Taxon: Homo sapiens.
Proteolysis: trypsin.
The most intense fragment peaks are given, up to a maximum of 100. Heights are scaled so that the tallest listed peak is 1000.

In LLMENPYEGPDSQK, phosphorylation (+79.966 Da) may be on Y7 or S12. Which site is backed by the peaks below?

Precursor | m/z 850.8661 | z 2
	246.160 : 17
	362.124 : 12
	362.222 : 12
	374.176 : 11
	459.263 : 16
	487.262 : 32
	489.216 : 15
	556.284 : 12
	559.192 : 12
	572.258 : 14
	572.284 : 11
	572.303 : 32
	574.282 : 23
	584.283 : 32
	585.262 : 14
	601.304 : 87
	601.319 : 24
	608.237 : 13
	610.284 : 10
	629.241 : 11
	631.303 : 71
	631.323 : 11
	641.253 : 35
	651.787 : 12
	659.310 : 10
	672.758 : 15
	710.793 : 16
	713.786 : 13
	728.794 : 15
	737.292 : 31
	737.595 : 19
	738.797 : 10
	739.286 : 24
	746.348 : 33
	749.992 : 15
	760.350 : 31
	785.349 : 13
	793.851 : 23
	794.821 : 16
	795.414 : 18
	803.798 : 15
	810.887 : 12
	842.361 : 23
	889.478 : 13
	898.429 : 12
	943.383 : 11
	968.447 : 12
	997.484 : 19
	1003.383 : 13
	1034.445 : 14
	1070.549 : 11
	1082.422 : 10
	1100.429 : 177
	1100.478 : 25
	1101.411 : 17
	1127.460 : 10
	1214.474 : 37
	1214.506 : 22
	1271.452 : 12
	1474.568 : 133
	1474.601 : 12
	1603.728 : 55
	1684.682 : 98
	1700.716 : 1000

With the modification on Y7 there is a fit to y5 at 574.282, y6 at 631.303 and y7 at 760.350; with it on S12 there is not. The answer is Y7, corresponding to LLMENPY(+79.97)EGPDSQK.

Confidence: confident
Peak identities: 374.176 internal LME | 459.263 a4 | 487.262 b4 | 574.282 y5 | 584.283 b5-NH3 | 601.304 b5 | 631.303 y6 | 760.350 y7 | 842.361 p-NH3²⁺ | 1003.383 y8 | 1082.422 y9-H2O | 1100.429 y9 | 1127.460 b9 | 1214.474 y10 | 1474.568 y12